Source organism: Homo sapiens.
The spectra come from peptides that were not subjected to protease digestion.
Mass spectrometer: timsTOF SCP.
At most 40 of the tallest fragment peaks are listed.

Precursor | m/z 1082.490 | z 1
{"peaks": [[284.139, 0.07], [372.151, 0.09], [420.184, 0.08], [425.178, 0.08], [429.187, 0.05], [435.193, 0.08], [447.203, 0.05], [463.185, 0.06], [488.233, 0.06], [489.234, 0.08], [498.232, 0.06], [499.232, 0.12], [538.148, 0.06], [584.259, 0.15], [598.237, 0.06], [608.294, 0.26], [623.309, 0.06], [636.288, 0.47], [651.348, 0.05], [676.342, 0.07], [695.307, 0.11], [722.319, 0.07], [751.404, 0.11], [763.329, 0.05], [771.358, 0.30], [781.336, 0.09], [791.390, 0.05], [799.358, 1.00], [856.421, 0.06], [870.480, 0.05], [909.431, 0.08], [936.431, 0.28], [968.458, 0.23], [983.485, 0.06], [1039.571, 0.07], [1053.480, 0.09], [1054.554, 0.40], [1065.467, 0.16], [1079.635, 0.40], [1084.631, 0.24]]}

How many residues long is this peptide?
The peptide is 8 residues long.

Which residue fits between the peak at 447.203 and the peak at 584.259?
It works out to 137.056, which fits histidine (H) (residue mass 137.059).

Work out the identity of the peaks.
| m/z | ion |
|---|---|
| 447.203 | y3 +YHQ |
| 584.259 | y4 +H |
| 284.139 | b2 +PW |
| 499.232 | b4 +SQ |
| 636.288 | b5 +H |
| 799.358 | b6 +Y |
| 936.431 | b7 +H |
| 429.187 | y3-H2O |
| 695.307 | y5-NH3 |
| 781.336 | b6-H2O |
| 608.294 | a5 |
| 771.358 | a6 |
| 1065.467 | parent-NH3 |

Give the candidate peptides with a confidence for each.
PWSQHYHQ
Chance of being right: 99%
Other contenders: n/a

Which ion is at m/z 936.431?
At m/z 936.431: b7, corresponding to the first 7 residues (PWSQHYH), charge 1+.

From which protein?
Heterogeneous nuclear ribonucleoprotein U (HNRNPU, Q00839), residues 815 to 822.

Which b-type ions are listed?
b2, b4, b5, b6 and b7.